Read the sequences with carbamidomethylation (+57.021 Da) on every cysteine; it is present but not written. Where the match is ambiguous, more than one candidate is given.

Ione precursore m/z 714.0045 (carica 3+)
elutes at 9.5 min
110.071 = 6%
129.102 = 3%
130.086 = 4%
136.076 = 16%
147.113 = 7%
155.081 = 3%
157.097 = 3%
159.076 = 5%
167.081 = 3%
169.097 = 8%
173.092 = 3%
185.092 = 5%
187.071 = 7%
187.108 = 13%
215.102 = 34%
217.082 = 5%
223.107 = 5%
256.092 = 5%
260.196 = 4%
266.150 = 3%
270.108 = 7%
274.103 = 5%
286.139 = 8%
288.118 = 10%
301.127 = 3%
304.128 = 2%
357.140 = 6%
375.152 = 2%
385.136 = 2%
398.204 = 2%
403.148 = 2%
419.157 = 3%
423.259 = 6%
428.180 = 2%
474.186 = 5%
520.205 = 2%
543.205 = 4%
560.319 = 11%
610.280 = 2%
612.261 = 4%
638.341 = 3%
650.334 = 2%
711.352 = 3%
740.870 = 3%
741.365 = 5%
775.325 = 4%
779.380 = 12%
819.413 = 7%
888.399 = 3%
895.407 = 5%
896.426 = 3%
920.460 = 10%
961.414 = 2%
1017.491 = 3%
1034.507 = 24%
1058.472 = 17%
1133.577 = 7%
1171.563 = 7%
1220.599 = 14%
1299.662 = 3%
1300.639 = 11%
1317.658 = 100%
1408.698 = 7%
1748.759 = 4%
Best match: VDATDASYPSVNTCVHYLK (prob. 99%)
Modifications: only the fixed ones
Monoisotopic mass: 2138.9943 Da
Intensity explained: 76%
Bonds covered: 13 of 18
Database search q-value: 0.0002
Observed mass: 2138.992 Da
Order not fixed by the main ion series: V1-D2, T4-S7, C14-V15
Fragment matches: 110.071 H immonium, 129.102 y1-H2O, 130.086 y1-NH3, 136.076 Y immonium, 147.113 y1, 155.081 int(AT-H2O), 157.097 int(PS-CO), 159.076 int(AS), 167.081 int(PS-H2O), 173.092 int(AT), 185.092 int(PS), 187.071 int(DA), 187.108 a2, 215.102 b2, 217.082 int(TD), 256.092 int(DAS-H2O), 260.196 y2, 270.108 int(DAT-H2O), 274.103 int(DAS), 286.139 b3, 288.118 int(DAT), 301.127 int(HY), 375.152 int(TDAS), 398.204 int(PSVN), 403.148 int(DATD), 423.259 y3, 560.319 y4, 650.334 y11-H2O++, 740.870 y12++, 741.365 y12++ iso1, 819.413 y6, 920.460 y7, 1017.491 y8-NH3, 1034.507 y8, 1133.577 y9, 1220.599 y10, 1299.662 y11-H2O, 1300.639 y11-NH3, 1317.658 y11

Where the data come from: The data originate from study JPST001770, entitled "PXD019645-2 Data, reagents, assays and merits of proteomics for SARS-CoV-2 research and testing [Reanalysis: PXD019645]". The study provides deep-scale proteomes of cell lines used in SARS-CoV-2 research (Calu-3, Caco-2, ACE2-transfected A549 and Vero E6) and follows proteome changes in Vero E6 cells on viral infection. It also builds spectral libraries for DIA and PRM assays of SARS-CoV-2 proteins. Digestion of the proteins employed trypsin. The instrument used was Orbitrap Fusion Lumos.